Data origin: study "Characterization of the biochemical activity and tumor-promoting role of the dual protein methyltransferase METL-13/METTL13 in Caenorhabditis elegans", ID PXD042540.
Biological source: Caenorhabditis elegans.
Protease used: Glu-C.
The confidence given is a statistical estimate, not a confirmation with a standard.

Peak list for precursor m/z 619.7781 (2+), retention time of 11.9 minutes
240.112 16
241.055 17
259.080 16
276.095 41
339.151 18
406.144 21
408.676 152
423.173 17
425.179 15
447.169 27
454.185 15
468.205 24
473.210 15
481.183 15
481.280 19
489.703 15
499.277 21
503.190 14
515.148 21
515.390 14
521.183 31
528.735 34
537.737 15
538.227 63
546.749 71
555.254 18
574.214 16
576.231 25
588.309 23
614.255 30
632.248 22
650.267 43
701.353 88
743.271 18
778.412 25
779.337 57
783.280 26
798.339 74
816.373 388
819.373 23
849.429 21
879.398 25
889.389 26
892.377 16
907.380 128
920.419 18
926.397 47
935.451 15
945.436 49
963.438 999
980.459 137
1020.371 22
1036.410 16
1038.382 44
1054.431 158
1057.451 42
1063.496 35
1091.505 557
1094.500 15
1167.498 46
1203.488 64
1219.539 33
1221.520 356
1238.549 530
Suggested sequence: AIEKGSDDFQE
Probability: 0.99
PTMs: none | Chemical formula: C52H79N13O22 | Mass error: -3.7 ppm | Explained intensity: 61% | Bonds covered: 6 of 10 | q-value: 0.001 | Species: Caenorhabditis elegans | Observed mass: 1237.542 Da | Peptide ends: one end was not made by the enzyme | Stretches of unproven order: E3-D7
Peak identities:
240.112 16 ?
241.055 17 ?
259.080 16 ?
276.095 41 ?
339.151 18 ?
406.144 21 ?
408.676 152 ?
423.173 17 ?
425.179 15 ?
447.169 27 ?
454.185 15 y8-18^2
468.205 24 ?
473.210 15 b9-18^2
481.183 15 ?
481.280 19 b5-18
489.703 15 ?
499.277 21 ?
503.190 14 ?
515.148 21 ?
515.390 14 ?
521.183 31 y4-17
528.735 34 ?
537.737 15 b10-17^2
538.227 63 ?
546.749 71 ?
555.254 18 ?
574.214 16 ?
576.231 25 ?
588.309 23 ?
614.255 30 ?
632.248 22 ?
650.267 43 ?
701.353 88 b7
743.271 18 ?
778.412 25 ?
779.337 57 ?
783.280 26 ?
798.339 74 ?
816.373 388 b8
819.373 23 ?
849.429 21 ?
879.398 25 ?
889.389 26 ?
892.377 16 ?
907.380 128 y8-18
920.419 18 ?
926.397 47 ?
935.451 15 a9
945.436 49 b9-18
963.438 999 b9
980.459 137 ?
1020.371 22 ?
1036.410 16 y9-18
1038.382 44 ?
1054.431 158 y9
1057.451 42 ?
1063.496 35 ?
1091.505 557 b10
1094.500 15 ?
1167.498 46 y10
1203.488 64 ?
1219.539 33 ?
1221.520 356 ?
1238.549 530 prec